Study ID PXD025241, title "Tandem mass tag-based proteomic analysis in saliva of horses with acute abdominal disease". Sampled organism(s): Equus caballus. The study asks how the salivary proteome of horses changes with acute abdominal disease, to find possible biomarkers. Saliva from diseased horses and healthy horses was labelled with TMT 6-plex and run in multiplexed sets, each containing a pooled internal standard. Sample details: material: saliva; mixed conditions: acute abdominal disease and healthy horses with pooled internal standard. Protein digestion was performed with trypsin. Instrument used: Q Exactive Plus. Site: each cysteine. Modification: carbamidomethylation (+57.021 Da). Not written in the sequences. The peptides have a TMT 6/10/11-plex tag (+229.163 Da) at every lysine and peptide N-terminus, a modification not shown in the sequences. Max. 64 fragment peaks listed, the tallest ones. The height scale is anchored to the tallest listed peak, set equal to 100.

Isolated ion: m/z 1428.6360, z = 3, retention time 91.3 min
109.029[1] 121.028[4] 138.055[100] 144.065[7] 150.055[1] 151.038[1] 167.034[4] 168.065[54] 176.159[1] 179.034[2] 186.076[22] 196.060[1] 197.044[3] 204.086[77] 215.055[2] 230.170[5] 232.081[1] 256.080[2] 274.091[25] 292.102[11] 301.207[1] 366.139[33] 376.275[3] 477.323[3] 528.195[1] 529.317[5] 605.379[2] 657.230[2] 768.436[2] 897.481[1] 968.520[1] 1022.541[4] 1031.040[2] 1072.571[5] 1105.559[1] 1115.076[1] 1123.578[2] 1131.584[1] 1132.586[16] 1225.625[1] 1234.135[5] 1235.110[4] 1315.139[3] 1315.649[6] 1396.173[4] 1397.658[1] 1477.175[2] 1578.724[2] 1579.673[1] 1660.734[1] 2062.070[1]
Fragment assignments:
376.275 → y_1 +K
477.323 → y_2 +T
605.379 → y_3 +Q
768.436 → y_4 +Y
897.481 → y_5 +E
968.520 → y_6 +A
1131.584 → y_7 +Y
301.207 → b_1 +A
529.317 → b_3 +LD
138.055 → ox HexNAc fragment
144.065 → ox HexNAc fragment
168.065 → ox HexNAc-2H2O
186.076 → ox HexNAc-H2O
204.086 → ox HexNAc
366.139 → ox HexHexNAc
528.195 → ox Hex2HexNAc
1031.040 → Y0++
1132.586 → Y1++
1234.135 → Y2++
1315.139 → Y3++
1396.173 → Y4++
230.170 → intact tag
1315.649 → Y3++ iso1
Best match: ALDNSSLYAEYQTK with an N-glycan of about 2223 Da, composition not settled (probable, 90%)
Measured neutral mass: 4282.886 Da